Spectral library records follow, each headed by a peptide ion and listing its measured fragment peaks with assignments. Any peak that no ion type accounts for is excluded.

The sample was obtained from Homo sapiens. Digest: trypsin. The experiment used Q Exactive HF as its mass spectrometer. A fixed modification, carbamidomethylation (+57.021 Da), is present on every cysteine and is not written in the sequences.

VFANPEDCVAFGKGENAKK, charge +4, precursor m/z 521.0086
102.055 : 208 (imm. E)
120.081 : 999 (imm. F)
129.103 : 756 (y1-H2O)
130.086 : 154 (y1-NH3)
133.043 : 191 (imm. C(cam))
147.113 : 266 (y1)
186.087 : 69 (int(AN))
186.123 : 143 (int(GK))
191.118 : 248 (int(FA-CO))
199.107 : 160 (int(PE-CO))
219.113 : 119 (int(FA))
219.149 : 503 (a2)
227.102 : 72 (int(PE))
247.144 : 450 (b2)
276.064 : 175 (int(DC))
318.181 : 74 (b3)
333.154 : 83 (int(FAN))
342.129 : 228 (int(PED))
372.151 : 59 (int(GENA))
375.133 : 70 (int(DCV))
416.239 : 125 (y8²⁺)
432.224 : 307 (b4)
489.769 : 309 (y9²⁺)
525.290 : 450 (y10²⁺)
529.277 : 82 (b5)
550.600 : 135 (y15³⁺)
550.935 : 158 (y15³⁺ iso1)
574.821 : 130 (y11²⁺)
646.352 : 310 (y6)
654.837 : 62 (y12²⁺)
712.355 : 236 (y13²⁺)
831.467 : 309 (y8)
978.526 : 153 (y9)
1049.562 : 167 (y10)
Conf.: 99%